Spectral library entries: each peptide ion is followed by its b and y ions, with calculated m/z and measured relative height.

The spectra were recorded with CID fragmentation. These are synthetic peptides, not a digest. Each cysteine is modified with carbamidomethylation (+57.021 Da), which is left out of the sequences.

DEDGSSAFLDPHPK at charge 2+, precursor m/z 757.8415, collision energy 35
244.166 13 y2
245.077 4 b2
360.104 3 b3
381.224 3 y3
417.125 2 b4
478.277 100 y4
504.157 7 b5
506.267 1 y9^2
549.783 1 y10^2
578.293 16 y11^2
591.189 4 b6
593.304 31 y5
635.807 17 y12^2
662.226 12 b7
684.789 2 b13^2
700.328 11 y13^2
706.388 25 y6
809.295 13 b8
853.457 41 y7
922.379 15 b9
924.494 23 y8
1011.526 27 y9
1037.406 44 b10
1098.558 5 y10
1155.579 4 y11
1270.606 3 y12
1271.517 26 b12
1368.570 2 b13

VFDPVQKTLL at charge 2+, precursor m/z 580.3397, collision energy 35
245.186 7 y2
247.144 9 b2
362.171 17 b3
399.758 6 y7^2
457.271 13 y8^2
458.250 11 b8^2
459.224 2 b4
474.329 5 y4
514.792 100 b9^2
530.805 3 y9^2
558.292 6 b5
602.387 4 y5
686.351 10 b6
798.508 29 y7
814.446 5 b7
913.535 22 y8
915.493 16 b8
1028.578 15 b9

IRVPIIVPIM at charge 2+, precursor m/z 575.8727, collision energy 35
263.142 1 y2
360.195 66 y3
396.279 3 b7^2
444.805 21 b8^2
459.264 11 y4
501.347 16 b9^2
692.482 12 b6
791.550 100 b7
1001.687 4 b9

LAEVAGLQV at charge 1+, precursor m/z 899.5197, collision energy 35
314.171 2 b3
413.239 4 b4
416.250 2 y4
484.277 12 b5
487.287 13 y5
541.298 21 b6
586.356 10 y6
654.382 100 b7
715.398 6 y7
782.441 97 b8
786.436 4 y8

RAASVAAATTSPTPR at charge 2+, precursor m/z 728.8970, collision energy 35
228.146 2 b2
272.172 8 y2
299.183 2 b3
314.182 2 b7^2
349.701 3 b8^2
373.219 2 y3
380.203 1 y7^2
386.215 5 b4
400.225 5 b9^2
450.749 3 b10^2
470.272 13 y4
485.283 8 b5
486.759 2 y10^2
556.320 12 b6
557.304 17 y5
579.809 5 y12^2
615.328 5 y13^2
627.357 18 b7
641.841 3 b14^2
650.846 3 y14^2
658.352 11 y6
698.394 100 b8
759.400 13 y7
799.442 12 b9
830.437 19 y8
900.490 18 b10
901.474 28 y9
972.511 30 y10
987.522 53 b11
1071.579 10 y11
1084.575 1 b12
1158.611 16 y12
1185.622 50 b13
1229.648 19 y13
1282.675 6 b14
1300.686 49 y14

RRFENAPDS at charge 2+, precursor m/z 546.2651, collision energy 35
295.164 2 b4^2
318.130 5 y3
352.185 2 b5^2
387.704 3 b6^2
389.167 1 y4
436.230 2 b7^2
460.278 1 b3
493.744 100 b8^2
503.210 16 y5
589.320 1 b4

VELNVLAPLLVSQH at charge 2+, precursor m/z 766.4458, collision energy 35
342.202 3 b3
371.167 12 y3
456.245 8 b4
470.236 6 y4
538.827 2 y10^2
555.314 28 b5
583.320 4 y5
652.390 9 y12^2
668.398 23 b6
739.435 29 b7
793.457 100 y7
864.494 69 y8
949.572 3 b9
977.578 89 y9
1062.656 6 b10
1076.646 9 y10
1161.724 15 b11
1190.689 8 y11
1303.773 2 y12

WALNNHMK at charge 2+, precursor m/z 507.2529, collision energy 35
258.124 37 b2
278.153 11 y2
371.208 11 b3
378.695 14 y6^2
414.213 11 y7^2
415.212 6 y3
485.251 11 b4
529.255 6 y4
643.298 34 y5
736.353 14 b6
756.382 100 y6
827.419 26 y7
867.393 14 b7

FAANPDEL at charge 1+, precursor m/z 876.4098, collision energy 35
376.171 3 y3
404.193 14 b4
473.224 100 y4
501.246 1 b5
587.267 32 y5
616.273 18 b6
658.304 18 y6
729.341 11 y7
745.315 62 b7

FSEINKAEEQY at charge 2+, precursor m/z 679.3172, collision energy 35
235.108 5 b2
310.140 9 y2
364.150 9 b3
439.182 7 y3
460.230 2 b8^2
477.234 11 b4
524.751 8 b9^2
562.267 2 y9^2
568.225 4 y4
588.780 100 b10^2
591.277 8 b5
605.783 3 y10^2
639.262 11 y5
719.372 10 b6
767.357 8 y6
790.409 12 b7
881.400 22 y7
919.452 35 b8
994.484 9 y8
1048.495 27 b9
1123.527 7 y9
1176.553 7 b10
1210.559 1 y10